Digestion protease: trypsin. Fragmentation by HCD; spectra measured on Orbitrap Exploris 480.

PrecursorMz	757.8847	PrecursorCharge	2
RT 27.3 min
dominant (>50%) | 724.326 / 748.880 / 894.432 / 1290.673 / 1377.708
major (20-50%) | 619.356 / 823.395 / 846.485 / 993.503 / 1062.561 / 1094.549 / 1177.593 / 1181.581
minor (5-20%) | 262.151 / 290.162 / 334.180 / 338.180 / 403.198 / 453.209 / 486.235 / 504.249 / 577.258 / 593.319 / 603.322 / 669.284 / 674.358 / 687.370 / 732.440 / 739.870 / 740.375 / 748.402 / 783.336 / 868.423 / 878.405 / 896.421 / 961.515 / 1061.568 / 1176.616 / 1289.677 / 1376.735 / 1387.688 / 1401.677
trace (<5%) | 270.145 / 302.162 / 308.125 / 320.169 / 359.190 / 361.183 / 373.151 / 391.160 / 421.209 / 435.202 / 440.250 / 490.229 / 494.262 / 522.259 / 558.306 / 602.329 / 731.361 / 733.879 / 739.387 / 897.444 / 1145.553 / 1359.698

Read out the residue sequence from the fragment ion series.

At charge 2+, a precursor m/z of 757.8847 gives a neutral mass of 1513.755 Da.

Start at 19.018 (water plus a proton) and follow the y series from the C-terminus:
y2 262.151: +243.133 = a gap, perhaps D + K, or R + S
y? 619.356: +357.205 = a stretch of undetermined residues
y? 732.440: +113.084 = L/I
y? 846.485: +114.045 = N
y? 961.515: +115.030 = tentatively D
y? 1062.561: +101.046 = T
y? 1177.593: +115.032 = D
y? 1290.673: +113.080 = L/I
y? 1377.708: +87.035 = S
Step from the final y ion to the whole peptide (MH+): 137.05 = H

b ladder as read from the N-terminus, with a proton (1.007) as the base:
b? 338.180: +337.173 = a stretch of undetermined residues
b? 453.209: +115.029 = D
b? 669.284: +216.075 = a gap, perhaps D + T, or E + S
b? 783.336: +114.052 = N
b? 896.421: +113.085 = L/I

Partial sequence: HSLDT<115.030>NL<357.205><243.133>. L = Leu or Ile.

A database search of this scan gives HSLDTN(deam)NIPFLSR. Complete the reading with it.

115.030 Da is N(deam), whose residues add up to 115.027.
357.205 Da is PFL, whose residues add up to 357.205.
243.133 Da is SR, whose residues add up to 243.133.
The peptide's calculated mass is 1513.753 Da.

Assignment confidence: near certain, 99%
Fragment annotation:
262.151 → y2 +SR
619.356 → y5 +PFL
732.440 → y6 +I
846.485 → y7 +N
961.515 → y8 +N(deam)
1062.561 → y9 +T
1177.593 → y10 +D
1290.673 → y11 +L
1377.708 → y12 +S
338.180 → b3 +HSL
453.209 → b4 +D
669.284 → b6 +TN(deam)
783.336 → b7 +N
896.421 → b8 +I
602.329 → y5-NH3
1359.698 → y12-H2O
320.169 → b3-H2O
435.202 → b4-H2O
878.405 → b8-H2O
868.423 → a8
748.880 → precursor-H2O^2